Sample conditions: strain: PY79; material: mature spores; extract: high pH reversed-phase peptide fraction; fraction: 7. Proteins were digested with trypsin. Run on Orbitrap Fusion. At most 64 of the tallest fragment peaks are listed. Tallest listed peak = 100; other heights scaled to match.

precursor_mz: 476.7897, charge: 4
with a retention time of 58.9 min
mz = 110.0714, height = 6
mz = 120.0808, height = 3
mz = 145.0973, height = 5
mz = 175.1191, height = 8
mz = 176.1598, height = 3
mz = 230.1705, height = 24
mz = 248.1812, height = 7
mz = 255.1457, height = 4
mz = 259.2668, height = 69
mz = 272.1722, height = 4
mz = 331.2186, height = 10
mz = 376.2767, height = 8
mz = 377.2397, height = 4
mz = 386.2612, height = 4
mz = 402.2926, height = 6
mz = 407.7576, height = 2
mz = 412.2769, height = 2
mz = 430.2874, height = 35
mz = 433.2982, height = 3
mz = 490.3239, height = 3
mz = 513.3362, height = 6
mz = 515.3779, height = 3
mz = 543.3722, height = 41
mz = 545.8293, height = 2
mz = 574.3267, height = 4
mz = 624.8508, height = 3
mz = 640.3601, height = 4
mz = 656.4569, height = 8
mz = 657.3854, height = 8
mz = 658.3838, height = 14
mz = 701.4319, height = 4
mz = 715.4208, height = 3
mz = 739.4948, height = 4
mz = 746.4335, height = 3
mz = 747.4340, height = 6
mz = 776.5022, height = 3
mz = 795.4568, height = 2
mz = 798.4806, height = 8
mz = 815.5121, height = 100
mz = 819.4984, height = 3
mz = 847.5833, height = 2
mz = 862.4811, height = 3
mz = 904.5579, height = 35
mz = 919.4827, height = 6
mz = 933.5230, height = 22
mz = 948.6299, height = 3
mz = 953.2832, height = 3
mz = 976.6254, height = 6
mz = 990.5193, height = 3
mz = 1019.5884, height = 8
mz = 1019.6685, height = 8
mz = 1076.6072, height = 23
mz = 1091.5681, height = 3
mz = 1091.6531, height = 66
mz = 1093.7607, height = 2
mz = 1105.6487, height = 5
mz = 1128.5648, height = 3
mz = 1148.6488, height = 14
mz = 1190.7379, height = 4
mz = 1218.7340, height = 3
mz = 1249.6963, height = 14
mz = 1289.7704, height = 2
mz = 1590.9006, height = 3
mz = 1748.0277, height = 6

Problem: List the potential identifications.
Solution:
- (+229.16)-TVIITAGN(+0.98)GAFK(+229.16)PR (99%)

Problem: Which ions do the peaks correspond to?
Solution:
- 120.0808: imm(F)
- 175.1191: y(1)
- 230.1705: tag ion
- 255.1457: y(2)-NH3
- 272.1722: y(2)
- 331.2186: b(1)
- 402.2926: a(2)
- 412.2769: b(2)-H2O
- 430.2874: b(2)
- 515.3779: a(3)
- 543.3722: b(3)
- 574.3267: y(9)^2
- 624.8508: y(10)^2
- 656.4569: b(4)
- 739.4948: b(5)-H2O
- 776.5022: y(4)
- 904.5579: y(6)
- 1019.5884: y(7)
- 1076.6072: y(8)